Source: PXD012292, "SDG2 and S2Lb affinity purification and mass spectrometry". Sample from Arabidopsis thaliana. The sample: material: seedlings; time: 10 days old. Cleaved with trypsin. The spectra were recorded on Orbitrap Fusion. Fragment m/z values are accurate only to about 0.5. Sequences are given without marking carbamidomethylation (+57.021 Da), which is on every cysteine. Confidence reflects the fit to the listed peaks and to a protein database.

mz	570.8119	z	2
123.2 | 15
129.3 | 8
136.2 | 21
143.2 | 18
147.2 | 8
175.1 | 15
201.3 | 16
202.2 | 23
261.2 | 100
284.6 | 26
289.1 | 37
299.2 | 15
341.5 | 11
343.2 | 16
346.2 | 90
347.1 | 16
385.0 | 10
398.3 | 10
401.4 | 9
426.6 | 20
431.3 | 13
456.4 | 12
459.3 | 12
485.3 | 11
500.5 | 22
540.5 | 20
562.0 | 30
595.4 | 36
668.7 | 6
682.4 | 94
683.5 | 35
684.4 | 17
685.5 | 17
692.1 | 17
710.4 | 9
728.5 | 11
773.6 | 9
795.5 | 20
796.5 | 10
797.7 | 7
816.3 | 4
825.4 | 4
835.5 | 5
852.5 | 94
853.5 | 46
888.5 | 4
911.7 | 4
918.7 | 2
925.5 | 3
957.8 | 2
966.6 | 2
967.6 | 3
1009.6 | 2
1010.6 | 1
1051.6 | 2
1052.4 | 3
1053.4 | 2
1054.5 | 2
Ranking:
1) [Delta:H(2)C(2)]-DFGLSGHILR | 85%
2) anything else | 15%
Precursor mass error: +0.4 ppm
Bonds covered: 7 of 9
From protein: Small ribosomal subunit protein uS14c (rps14, P56804)
Neutral mass: 1139.609 Da
Residues whose order the peaks leave open: G6-H7
Peaks accounted for:
y1 175.1
y3 401.4
y5 595.4
y6 682.4
y7 795.5
y7²⁺ 398.3
y8 852.5
y9²⁺ 500.5
b2 289.1
b3 346.2
b4 459.3
b9 966.6
a2 261.2
a4 431.3
a8 825.4
prec-H2O²⁺ 562.0
y6 13C 683.5
y7 13C 796.5